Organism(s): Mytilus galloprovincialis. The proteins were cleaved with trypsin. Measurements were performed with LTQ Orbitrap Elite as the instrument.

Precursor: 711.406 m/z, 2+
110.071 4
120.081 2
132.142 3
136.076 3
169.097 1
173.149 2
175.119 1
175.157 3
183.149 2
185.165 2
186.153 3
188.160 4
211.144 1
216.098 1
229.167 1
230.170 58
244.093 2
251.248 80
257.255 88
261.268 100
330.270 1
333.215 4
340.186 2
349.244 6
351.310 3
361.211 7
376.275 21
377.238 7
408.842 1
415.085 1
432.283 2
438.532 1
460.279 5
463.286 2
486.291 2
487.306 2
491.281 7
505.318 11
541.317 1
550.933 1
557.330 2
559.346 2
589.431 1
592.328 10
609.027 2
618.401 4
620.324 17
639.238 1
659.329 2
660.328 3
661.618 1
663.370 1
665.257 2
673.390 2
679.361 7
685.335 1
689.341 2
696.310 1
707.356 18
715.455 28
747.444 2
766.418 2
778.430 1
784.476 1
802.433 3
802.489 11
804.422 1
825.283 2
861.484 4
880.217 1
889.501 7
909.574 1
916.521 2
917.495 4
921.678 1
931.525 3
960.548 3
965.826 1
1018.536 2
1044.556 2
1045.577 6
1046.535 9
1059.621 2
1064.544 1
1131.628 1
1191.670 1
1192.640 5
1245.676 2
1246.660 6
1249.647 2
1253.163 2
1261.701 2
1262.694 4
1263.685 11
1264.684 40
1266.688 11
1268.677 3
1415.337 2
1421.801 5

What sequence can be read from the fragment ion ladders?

Neutral mass 1420.797 Da (precursor m/z 711.406, 2+).

In the y series, reading runs from the C-terminus and begins at water plus a proton (19.018):
y1 376.275: +357.257 = K(+229.16)
y2 505.318: +129.043 = E
y4 715.455: +210.137 = a gap consistent with L/I + P
y5 802.489: +87.034 = S
y6 931.525: +129.036 = E
y7 1045.577: +114.052 = N
Remaining mass between the last y ion and MH+: 376.23 = F with the terminal +229.16

We read the b series from the N-terminus, starting from a proton (1.007):
b1 377.238: +376.231 = F with the terminal +229.16
b2 491.281: +114.043 = N
b3 620.324: +129.043 = E
b4 707.356: +87.032 = S
b6 917.495: +210.139 = a gap consistent with L/I + P
b7 1046.535: +129.040 = E
The whole peptide (MH+ - H2O) lies 357.26 above the last b ion, matching K(+229.16)

That gives (+229.16)-FNES(210.139 Da)EK(+229.16); these steps do not settle the rest.

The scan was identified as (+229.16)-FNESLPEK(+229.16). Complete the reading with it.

The gap of 210.139 is LP, calculated 210.137.
The whole peptide comes to 1420.797 Da, against 1420.797 measured.

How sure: high, 90%
Could also be: (+229.16)-FNESPLEK(+229.16) (very low, 5%)
Annotation (first sequence): 230.170 (whole tag) | 715.455 (y4) | 376.275 (y1) | 707.356 (b4) | 620.324 (b3) | 802.489 (y5) | 505.318 (y2) | 592.328 (a3) | 1046.535 (b7) | 679.361 (a4) | 491.281 (b2) | 889.501 (a6) | 377.238 (b1) | 1045.577 (y7) | 349.244 (a1) | 1421.801 (prec) | 917.495 (b6) | 931.525 (y6) | 802.433 (b5-H2O) | 1018.536 (a7) | 463.286 (a2) | 120.081 (immonium F) | 487.306 (y2-H2O) | 340.186 (int. LPE) | 689.341 (b4-H2O) | 784.476 (y5-H2O)